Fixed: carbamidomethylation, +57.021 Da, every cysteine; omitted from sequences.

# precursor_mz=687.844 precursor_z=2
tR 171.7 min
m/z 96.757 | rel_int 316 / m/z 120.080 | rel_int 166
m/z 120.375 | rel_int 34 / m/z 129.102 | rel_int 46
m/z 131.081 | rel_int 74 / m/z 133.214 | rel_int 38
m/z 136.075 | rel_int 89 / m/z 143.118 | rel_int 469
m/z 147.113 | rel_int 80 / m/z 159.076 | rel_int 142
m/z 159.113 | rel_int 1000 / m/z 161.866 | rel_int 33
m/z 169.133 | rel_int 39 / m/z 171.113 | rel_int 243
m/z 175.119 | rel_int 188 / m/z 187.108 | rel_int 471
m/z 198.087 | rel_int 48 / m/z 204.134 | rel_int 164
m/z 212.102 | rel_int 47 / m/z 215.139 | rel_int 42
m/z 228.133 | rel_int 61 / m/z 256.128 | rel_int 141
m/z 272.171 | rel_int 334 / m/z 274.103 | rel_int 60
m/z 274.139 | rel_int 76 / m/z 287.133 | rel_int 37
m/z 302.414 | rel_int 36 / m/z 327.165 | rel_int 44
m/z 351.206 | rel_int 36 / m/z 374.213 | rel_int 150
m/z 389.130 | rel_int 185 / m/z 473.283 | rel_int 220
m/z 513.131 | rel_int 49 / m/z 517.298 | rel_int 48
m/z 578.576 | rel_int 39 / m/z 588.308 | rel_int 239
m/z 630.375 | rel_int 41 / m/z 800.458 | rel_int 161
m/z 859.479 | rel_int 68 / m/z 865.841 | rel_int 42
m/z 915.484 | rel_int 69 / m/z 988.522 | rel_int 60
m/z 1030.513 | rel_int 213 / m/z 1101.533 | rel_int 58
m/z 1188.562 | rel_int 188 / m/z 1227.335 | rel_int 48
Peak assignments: SA-CO internal 131.081, VA-CO internal 143.118, SA internal 159.076, a(2) 159.113, VA internal 171.113, y(1) 175.119, b(2) 187.108, b(3)-H2O 256.128, SAD internal 274.103, b(3) 274.139, b(4)-H2O 327.165, y(3) 374.213, SADD internal 389.130, y(4) 473.283, y(5) 588.308, y(7) 800.458, y(8) 915.484, y(9) 1030.513, y(10) 1101.533
Best match: SVSADDIVDVAQR, 99%
Theoretical neutral mass: 1373.6787 Da
Bond coverage: 9 of 12
From protein: Presequence protease, mitochondrial (TRIADDRAFT_25744, B3RYN5)
Position in protein: 890-902
Observed mass: 1373.673 Da

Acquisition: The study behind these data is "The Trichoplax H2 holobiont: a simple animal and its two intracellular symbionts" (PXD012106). The sample originates from Trichoplax sp. H2. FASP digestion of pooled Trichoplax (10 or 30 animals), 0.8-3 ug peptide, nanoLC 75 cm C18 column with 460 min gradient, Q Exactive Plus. Experimental condition: material: whole animals. Cleaved with trypsin. The data were collected using HCD fragmentation.